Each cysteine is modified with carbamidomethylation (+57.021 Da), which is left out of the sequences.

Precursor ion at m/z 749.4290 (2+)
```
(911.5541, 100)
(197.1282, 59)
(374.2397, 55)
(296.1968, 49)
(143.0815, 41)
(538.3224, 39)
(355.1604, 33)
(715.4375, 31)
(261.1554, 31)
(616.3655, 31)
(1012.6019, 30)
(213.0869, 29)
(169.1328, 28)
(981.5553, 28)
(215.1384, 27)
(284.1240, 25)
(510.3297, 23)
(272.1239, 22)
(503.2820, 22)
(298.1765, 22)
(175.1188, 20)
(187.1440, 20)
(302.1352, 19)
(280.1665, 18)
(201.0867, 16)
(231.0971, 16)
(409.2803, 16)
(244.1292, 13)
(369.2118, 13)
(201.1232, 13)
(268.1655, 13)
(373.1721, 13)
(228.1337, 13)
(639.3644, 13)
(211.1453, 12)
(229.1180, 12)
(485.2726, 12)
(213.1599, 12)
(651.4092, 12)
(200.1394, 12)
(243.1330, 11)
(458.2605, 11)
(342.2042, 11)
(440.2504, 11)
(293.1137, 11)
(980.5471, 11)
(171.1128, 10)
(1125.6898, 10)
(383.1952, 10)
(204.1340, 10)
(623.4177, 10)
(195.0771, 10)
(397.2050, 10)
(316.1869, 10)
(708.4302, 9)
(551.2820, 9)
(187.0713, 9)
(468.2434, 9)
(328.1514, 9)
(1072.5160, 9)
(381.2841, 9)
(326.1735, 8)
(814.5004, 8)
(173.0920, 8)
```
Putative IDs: {"AAETLTPVVLELGGK": 0.99}
Modifications: none; Calculated monoisotopic mass: 1496.8450 Da; Intensity explained: 57%; Backbone bonds with an ion: 12 of 14; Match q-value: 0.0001; Neutral mass: 1496.843 Da
Marked peaks: 143.0815: b2, 204.1340: y2, 228.1337: internal LGG, 244.1292: a3, 261.1554: y3, 272.1239: b3, 280.1665: internal TPV-H2O, 284.1240: internal AET-H2O, 296.1968: internal PVV, 298.1765: internal TPV, 302.1352: internal AET, 316.1869: internal TLT, 342.2042: internal VLE, 355.1604: b4-H2O, 373.1721: b4, 374.2397: y4, 409.2803: internal PVVL, 468.2434: b5-H2O, 485.2726: y5-H2O, 503.2820: y5, 538.3224: internal PVVLE, 616.3655: y6, 651.4092: internal PVVLEL, 715.4375: y7, 814.5004: y8, 911.5541: y9, 1012.6019: y10, 1125.6898: y11

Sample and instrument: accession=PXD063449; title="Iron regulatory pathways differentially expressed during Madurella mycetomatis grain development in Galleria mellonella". Sample organism: Madurella mycetomatis. Experimental condition: strain: MM55; material: mycelia; treatment: iron limitation; time: 7 days; medium: iron-deplete yeast nitrogen base with glucose and glutamine, pH 6.5; extract: SDS lysate, FASP tryptic digest. Digestion enzyme: trypsin. Note that the data were acquired on Q Exactive with HCD fragmentation.